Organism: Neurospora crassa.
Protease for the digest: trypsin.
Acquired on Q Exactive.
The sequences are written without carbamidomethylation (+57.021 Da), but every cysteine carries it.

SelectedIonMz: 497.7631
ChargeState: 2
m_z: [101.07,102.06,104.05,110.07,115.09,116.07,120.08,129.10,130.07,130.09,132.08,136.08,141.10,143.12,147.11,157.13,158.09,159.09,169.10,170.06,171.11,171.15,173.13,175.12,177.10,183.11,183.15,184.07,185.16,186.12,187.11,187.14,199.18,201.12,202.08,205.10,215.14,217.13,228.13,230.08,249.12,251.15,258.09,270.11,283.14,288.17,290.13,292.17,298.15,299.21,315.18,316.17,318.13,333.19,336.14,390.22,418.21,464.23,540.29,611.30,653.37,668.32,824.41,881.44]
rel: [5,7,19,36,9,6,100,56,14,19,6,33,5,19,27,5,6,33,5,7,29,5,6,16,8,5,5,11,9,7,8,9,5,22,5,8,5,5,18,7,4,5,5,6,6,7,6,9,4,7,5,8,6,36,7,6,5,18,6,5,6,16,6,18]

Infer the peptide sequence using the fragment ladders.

Precursor (2+) at m/z 497.7631: neutral mass 993.512 Da.

Start at 19.018 (water plus a proton) and follow the y series from the C-terminus:
y1 147.11: +128.09 = K
y2 333.19: +186.08 = W
y3 464.23: +131.04 = M
y4 611.30: +147.07 = F
y5 668.32: +57.02 = G
y? 824.41: +156.09 = perhaps R, or G + V (order unknown)
y? 881.44: +57.03 = G
What is left from the last y ion to MH+: 113.08 = L/I

Starting from a proton (1.007), the b series reads from the N-terminus:
b2 171.11: +170.10 = perhaps A + V, or G + L/I (order unknown)
b3 228.13: +57.02 = G

The complement of y 668.32 lies 99.08 from b 228.13: V

Peptide match LGGVGFMWK; calc. mass 993.511 Da. Note that the steps do not separate L from I.

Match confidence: very high
Fragment ions: immonium F (120.08); y1-H2O (129.10); y2 (333.19); immonium W (159.09); b2 (171.11); y1 (147.11); immonium M (104.05); y1-NH3 (130.09); a2 (143.12); y8 (881.44); b3 (228.13); y3 (464.23); y5 (668.32); y2-NH3 (316.17); GF internal (205.10); GF-CO internal (177.10); GFM internal (336.14); MW-CO internal (290.13); y7 (824.41); MW internal (318.13); y4 (611.30); y2-H2O (315.18)